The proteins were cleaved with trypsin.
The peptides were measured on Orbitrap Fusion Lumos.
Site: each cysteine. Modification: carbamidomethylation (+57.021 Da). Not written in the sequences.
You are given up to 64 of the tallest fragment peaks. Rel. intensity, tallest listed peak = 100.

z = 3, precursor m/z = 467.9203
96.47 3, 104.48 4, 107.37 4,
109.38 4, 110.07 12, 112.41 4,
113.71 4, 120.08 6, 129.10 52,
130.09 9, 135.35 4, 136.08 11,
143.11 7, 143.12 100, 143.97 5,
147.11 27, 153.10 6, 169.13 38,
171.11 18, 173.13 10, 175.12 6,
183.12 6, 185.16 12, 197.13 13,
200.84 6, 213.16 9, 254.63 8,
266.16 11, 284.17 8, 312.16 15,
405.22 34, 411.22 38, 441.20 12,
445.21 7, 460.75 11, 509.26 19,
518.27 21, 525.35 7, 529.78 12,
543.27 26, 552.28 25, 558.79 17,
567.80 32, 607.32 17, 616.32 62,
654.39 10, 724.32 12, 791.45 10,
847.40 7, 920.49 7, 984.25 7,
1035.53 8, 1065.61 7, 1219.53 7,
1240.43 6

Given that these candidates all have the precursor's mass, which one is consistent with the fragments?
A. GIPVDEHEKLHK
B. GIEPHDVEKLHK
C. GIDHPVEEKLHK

Candidate A.

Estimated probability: 99%
Marked peaks: 147.11 y1; 284.17 y2; 525.35 y4; 654.39 y5; 791.45 y6; 920.49 y7; 460.75 y7++; 1035.53 y8; 518.27 y8++; 567.80 y9++; 616.32 y10++; 411.22 y10+++; 171.11 b2; 129.10 y1-H2O; 130.09 y1-NH3; 266.16 y2-H2O; 509.26 y8-H2O++; 558.79 y9-H2O++; 607.32 y10-H2O++; 153.10 b2-H2O; 143.12 a2; 169.13 internal PV-CO; 197.13 internal PV; 312.16 internal PVD; 441.20 internal PVDE; 110.07 imm H